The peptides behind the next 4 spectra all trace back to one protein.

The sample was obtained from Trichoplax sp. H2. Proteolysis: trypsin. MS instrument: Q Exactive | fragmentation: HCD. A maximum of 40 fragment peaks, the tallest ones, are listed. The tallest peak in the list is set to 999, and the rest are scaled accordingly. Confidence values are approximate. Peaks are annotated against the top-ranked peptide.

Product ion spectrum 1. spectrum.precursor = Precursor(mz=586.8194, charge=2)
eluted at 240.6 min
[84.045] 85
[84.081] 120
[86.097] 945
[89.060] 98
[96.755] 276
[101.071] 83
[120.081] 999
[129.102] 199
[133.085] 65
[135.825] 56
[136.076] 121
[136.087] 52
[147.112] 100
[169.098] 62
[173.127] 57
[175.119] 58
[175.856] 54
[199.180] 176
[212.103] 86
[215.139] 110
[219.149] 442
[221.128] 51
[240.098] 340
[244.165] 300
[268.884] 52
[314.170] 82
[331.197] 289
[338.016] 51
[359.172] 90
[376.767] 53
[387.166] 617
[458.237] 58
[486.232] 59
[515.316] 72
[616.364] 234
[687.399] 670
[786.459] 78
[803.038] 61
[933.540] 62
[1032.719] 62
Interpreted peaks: y1 = 147.112, y2 = 244.165, y3 = 331.197, y5 = 515.316, y6 = 616.364, y7 = 687.399, y8 = 786.459, y9 = 933.540, b2 = 240.098, b3 = 387.166, b4 = 486.232, y1-H2O = 129.102, y3-NH3 = 314.170, a1 = 84.045, a2 = 212.103, a3 = 359.172, a4 = 458.237, internal-TL = 215.139, imm. K-NH3 = 84.081, imm. L/I = 86.097, imm. Q = 101.071, imm. F = 120.081
First choice: [Gln->pyro-Glu]-QQFVATLASPK
Chance of being right: 0.99

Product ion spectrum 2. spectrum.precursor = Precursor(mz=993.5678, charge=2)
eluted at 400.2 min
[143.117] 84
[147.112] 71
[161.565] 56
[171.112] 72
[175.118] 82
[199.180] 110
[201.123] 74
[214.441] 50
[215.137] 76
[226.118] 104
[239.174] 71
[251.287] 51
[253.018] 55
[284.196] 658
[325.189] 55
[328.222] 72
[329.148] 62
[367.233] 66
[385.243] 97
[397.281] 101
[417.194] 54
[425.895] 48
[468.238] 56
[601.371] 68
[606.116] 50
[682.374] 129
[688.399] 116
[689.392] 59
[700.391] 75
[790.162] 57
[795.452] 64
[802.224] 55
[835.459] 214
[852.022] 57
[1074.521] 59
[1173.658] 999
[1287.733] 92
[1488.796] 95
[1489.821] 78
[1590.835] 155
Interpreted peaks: y1 = 147.112, y6 = 601.371, y7 = 688.399, y8 = 835.459, y11 = 1173.658, y14 = 1488.796, b2 = 171.112, b3 = 284.196, b4 = 397.281, b7 = 700.391, b7-H2O = 682.374, b8-H2O = 795.452, a2 = 143.117, internal-LT = 215.137, internal-PQ = 226.118, internal-ILT = 328.222, internal-LTSD = 417.194
First choice: GIILTSDLPQIFSGGLNLK
Chance of being right: 0.99

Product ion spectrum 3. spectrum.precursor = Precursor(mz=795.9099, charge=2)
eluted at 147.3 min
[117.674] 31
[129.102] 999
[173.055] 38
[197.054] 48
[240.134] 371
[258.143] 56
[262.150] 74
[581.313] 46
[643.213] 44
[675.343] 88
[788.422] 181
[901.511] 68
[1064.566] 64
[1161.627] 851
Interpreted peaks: y2 = 262.150, y6 = 675.343, y7 = 788.422, y8 = 901.511, y9 = 1064.566, y10 = 1161.627, y10^2+ = 581.313, b2 = 173.055, internal-EK-H2O = 240.134, internal-EK = 258.143
First choice: GDEKPYIIGLNESR
Chance of being right: 0.99

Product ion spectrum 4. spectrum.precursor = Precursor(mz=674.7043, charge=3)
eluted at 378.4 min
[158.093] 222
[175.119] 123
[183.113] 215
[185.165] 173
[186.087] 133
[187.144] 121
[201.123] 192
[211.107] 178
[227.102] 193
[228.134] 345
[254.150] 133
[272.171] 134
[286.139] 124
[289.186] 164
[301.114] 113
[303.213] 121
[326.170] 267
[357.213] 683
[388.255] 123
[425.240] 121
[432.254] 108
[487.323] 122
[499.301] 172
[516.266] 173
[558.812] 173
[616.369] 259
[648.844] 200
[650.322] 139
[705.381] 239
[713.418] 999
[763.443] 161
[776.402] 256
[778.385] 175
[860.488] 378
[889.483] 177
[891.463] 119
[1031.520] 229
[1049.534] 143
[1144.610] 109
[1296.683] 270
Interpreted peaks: y3 = 289.186, y4 = 388.255, y5 = 487.323, y6 = 616.369, y7 = 713.418, y7^2+ = 357.213, y8 = 860.488, b2 = 186.087, b3 = 301.114, b6 = 650.322, b7 = 778.385, b8 = 891.463, b10 = 1049.534, y2-NH3 = 201.123, b10-H2O = 1031.520, b10-H2O^2+ = 516.266, b11-H2O = 1144.610, a2 = 158.093, internal-PE = 227.102, internal-VQ = 228.134, internal-PEV = 326.170, internal-PEVV = 425.240
First choice: NADLHVQLGTLFPEVVAAK
Chance of being right: 0.99

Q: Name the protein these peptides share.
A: Enoyl-CoA delta isomerase 1, mitochondrial (TRIADDRAFT_31655, B3S9B8, Trichoplax adhaerens).

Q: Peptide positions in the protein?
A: GIILTSDLPQIFSGGLNLK (30-48), GDEKPYIIGLNESR (107-120), NADLHVQLGTLFPEVVAAK (141-159), QQFVATLASPK (215-225).

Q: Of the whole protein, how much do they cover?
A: Sequence coverage: 63/242 residues, 26%.